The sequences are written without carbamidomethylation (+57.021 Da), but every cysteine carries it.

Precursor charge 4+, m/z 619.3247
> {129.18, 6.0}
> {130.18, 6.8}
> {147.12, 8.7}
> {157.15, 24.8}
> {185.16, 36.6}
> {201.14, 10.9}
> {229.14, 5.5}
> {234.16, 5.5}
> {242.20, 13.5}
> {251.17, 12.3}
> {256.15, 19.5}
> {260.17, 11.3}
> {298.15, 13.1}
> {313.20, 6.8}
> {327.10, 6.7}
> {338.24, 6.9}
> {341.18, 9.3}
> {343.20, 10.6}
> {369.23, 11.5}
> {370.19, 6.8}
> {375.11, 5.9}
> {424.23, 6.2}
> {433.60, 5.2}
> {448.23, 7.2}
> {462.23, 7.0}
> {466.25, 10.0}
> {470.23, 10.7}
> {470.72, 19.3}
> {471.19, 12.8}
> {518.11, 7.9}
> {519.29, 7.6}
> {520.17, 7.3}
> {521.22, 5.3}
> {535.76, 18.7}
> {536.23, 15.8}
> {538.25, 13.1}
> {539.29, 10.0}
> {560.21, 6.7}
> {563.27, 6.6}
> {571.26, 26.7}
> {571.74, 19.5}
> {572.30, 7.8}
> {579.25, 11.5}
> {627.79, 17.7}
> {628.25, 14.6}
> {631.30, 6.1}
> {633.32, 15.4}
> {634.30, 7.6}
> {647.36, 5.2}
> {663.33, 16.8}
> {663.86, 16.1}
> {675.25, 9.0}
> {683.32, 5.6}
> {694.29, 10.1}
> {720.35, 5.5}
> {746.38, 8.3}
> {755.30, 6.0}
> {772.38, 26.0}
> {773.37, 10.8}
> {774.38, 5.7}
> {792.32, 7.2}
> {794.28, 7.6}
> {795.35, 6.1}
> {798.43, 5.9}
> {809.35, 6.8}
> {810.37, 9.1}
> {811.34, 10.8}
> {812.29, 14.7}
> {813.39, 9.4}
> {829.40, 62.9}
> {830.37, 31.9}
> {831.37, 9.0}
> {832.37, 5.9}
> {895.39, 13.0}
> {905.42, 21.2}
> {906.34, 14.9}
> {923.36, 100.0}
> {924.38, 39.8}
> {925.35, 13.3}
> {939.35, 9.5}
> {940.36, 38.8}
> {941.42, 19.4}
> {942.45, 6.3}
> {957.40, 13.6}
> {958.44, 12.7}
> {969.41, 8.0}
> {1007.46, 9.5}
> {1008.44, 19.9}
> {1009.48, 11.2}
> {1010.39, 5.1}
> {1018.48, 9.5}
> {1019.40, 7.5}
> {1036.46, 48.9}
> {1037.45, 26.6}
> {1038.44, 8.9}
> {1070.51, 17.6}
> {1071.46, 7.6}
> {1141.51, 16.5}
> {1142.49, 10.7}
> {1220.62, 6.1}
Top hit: LHSQLDDGGLLALAIQGPHNNYK (confident)
Elemental formula: C109H172N32O34; Mass error: -0.7 ppm; Matched intensity: 56%; Bond coverage: 18 of 22; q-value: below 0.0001; Organism: Trichodesmium erythraeum; Residues the ladder does not order: L1-H2, S3-Q4, N21-Y22
Peak identities: y1 147.12, b2 251.17, y3 424.23, b4-H2O 448.23, b9^2+ 462.23, b4 466.25, y9^2+ 535.76, y4 538.25, y10^2+ 571.26, b5 579.25, y11^2+ 627.79, y12^2+ 663.33, y5 675.25, b6 694.29, y6-NH3 755.30, y6 772.38, y6 isotope 773.37, b7-NH3 792.32, b7 809.35, y7-H2O 811.34, y7-NH3 812.29, y7-NH3 isotope 813.39, y7 829.40, y7 isotope 830.37, a9 895.39, b9-H2O 905.42, b9 923.36, b9 isotope 924.38, y8-NH3 940.36, y8-NH3 isotope 941.42, y8 957.40, a10 1008.44, b10-H2O 1018.48, b10 1036.46, b10 isotope 1037.45, y9 1070.51, y9 isotope 1071.46, y10 1141.51, y10 isotope 1142.49, b12 1220.62

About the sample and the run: The biological source of the sample is Trichodesmium erythraeum IMS101. Sample details: strain: IMS101. Cleaved with trypsin. The measurements were made on Orbitrap Fusion. MS2 resolution: low (0.5 m/z tolerance).